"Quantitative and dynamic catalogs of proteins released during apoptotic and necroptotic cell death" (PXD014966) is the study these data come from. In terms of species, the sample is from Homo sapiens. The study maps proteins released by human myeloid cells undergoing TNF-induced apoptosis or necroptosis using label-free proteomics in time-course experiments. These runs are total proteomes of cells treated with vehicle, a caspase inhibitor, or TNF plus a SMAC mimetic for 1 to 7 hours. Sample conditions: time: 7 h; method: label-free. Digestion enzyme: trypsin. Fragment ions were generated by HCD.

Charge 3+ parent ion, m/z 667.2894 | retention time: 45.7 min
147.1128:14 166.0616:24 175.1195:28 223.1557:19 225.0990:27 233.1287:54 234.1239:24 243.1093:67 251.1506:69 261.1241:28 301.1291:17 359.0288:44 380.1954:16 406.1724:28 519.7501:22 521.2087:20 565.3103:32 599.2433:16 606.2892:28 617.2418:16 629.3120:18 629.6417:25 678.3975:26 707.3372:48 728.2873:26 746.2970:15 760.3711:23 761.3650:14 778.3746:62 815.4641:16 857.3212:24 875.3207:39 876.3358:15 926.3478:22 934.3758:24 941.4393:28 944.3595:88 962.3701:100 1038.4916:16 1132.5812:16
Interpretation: EESRDEESPYATSLYHS, probability 0.99
Formula: C84H122N22O35 | Precursor error: +1.0 ppm | Explained intensity: 61% | Bond coverage: 8 of 16 | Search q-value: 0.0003 | Residues the ladder does not order: E1-E6, E7-S8, S13-L14, H16-S17
Marked peaks:
  225.0990 y2-H2O
  233.1287 int. PY-CO
  243.1093 y2
  261.1241 int. PY
  301.1291 int. YH
  406.1724 y3
  519.7501 y9++
  521.2087 b9-H2O++
  599.2433 b5-H2O
  606.2892 y5
  707.3372 y6
  728.2873 b6-H2O
  746.2970 b6
  760.3711 y7-H2O
  778.3746 y7
  857.3212 b7-H2O
  934.3758 a8
  941.4393 y8
  944.3595 b8-H2O
  962.3701 b8
  1038.4916 y9